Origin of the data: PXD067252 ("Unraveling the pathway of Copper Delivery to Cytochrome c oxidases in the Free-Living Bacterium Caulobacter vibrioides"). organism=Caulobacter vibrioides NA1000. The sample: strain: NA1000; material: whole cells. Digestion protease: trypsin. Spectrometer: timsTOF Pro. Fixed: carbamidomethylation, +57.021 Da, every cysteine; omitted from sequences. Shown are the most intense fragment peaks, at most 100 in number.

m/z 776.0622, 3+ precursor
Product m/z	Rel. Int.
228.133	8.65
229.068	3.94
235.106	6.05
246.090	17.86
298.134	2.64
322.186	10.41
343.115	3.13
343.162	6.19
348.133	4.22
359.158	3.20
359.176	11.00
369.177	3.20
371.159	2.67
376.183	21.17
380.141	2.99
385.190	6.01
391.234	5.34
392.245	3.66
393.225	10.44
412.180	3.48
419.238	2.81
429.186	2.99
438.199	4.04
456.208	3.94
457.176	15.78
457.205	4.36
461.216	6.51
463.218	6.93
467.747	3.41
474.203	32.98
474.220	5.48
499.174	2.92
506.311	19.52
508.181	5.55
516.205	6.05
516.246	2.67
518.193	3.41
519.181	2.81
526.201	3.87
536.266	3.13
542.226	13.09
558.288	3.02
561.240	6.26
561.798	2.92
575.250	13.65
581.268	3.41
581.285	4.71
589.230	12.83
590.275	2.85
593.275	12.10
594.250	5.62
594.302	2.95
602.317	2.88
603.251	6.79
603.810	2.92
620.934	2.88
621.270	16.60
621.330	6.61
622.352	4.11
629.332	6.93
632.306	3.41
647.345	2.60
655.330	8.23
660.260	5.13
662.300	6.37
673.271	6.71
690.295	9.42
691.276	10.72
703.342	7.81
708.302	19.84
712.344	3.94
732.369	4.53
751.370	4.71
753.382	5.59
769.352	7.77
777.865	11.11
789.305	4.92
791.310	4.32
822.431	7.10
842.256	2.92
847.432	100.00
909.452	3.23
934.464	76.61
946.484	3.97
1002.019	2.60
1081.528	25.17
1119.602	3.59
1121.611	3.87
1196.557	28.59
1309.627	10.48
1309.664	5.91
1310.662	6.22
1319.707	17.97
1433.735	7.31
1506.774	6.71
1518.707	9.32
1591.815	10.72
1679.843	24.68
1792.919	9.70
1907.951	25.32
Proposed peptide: ASFIDLSSADLSPLSGALHGPDR
Certainty: fairly high
Monoisotopic mass: 2325.1601 Da
Intensity explained: 13%
Cleavages seen: 10 of 22
Species: Caulobacter vibrioides
Observed mass: 2325.165 Da
What each peak is: 516.246 b5-H2O; 581.285 y5; 603.810 y12^2; 629.332 b6-H2O; 647.345 b6; 753.382 y15^2; 822.431 y8; 909.452 y9; 1002.019 y20-H2O^2; 1119.602 y11; 1319.707 y13; 1679.843 y17; 1792.919 y18; 1907.951 y19